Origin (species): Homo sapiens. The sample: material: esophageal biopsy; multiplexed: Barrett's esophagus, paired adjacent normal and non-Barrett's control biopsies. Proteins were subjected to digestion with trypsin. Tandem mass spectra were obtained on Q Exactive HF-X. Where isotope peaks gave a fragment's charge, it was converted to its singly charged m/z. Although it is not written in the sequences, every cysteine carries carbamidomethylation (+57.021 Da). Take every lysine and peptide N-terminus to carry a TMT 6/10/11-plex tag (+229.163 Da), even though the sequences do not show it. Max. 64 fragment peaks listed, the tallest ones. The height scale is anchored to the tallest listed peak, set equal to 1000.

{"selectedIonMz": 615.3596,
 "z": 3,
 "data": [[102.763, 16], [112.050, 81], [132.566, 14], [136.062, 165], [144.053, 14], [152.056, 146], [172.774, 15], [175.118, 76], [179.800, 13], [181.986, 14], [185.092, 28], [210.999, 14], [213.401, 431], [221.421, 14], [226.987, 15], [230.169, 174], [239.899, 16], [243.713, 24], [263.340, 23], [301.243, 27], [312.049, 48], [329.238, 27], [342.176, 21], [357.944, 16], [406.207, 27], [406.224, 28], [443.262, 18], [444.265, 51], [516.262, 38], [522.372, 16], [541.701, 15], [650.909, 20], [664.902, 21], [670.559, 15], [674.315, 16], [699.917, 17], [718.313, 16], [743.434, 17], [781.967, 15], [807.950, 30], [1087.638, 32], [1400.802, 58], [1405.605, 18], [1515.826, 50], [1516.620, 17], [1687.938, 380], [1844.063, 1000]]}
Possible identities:
  VDLAEKNVASPSR (good, 90%)
Mods: only the fixed ones | Molecular formula: C74[13C]8H140N20[15N]2O25 | Theoretical neutral mass: 1843.0569 Da | Explained intensity: 46% | Cleavages seen: 6 of 12 | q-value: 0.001 | Protein's organism: Homo sapiens
Peaks accounted for: 175.118: y(1), 230.169: cleaved tag, 301.243: a(1), 329.238: b(1), 342.176: y(3)-NH3, 444.265: b(2), 699.917: b(9)++, 743.434: b(10)++, 1087.638: y(8), 1400.802: y(11), 1515.826: y(12), 1844.063: p